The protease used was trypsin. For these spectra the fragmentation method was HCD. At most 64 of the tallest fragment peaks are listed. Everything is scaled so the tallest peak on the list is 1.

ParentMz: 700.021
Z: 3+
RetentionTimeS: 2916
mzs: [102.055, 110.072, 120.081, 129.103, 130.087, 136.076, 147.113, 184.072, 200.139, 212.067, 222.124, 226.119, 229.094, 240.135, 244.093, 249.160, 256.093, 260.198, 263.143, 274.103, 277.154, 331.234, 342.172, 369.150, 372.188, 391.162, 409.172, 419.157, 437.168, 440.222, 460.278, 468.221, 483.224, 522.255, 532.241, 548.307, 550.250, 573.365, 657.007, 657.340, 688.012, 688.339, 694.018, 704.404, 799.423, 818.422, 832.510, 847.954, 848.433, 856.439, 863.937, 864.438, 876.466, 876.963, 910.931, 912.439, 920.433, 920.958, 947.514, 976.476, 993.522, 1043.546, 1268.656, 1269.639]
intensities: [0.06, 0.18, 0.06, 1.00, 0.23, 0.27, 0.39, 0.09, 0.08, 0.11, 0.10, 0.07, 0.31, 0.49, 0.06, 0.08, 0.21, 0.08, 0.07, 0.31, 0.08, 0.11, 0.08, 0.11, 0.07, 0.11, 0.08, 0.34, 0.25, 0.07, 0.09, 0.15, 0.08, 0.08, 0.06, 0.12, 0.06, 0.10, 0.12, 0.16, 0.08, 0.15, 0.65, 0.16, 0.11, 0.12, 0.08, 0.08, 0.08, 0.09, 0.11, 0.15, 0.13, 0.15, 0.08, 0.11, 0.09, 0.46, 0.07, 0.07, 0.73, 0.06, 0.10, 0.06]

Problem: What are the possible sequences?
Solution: EKNESNKSSFDKMIEAIK - 99%

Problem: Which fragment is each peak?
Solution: y1-H2O (129.103); precursor-H2O(3+) (694.018); b2-H2O (240.135); y16(2+) (920.958); y1 (147.113); internal-SSFD (437.168); y1-NH3 (130.087); y17(3+)+i (657.340); y6 (704.404); y15(2+)+i (864.438); y17(3+) (657.007); y14(2+) (799.423); y15(2+) (863.937); y3 (331.234); y16-NH3(2+) (912.439); y11 (1268.656); y5 (573.365); y4 (460.278); b16-H2O(2+) (910.931); y2 (260.198); b4-H2O (483.224); b17(2+) (976.476); b3 (372.188); y8 (947.514); F immonium (120.081); a1 (102.055)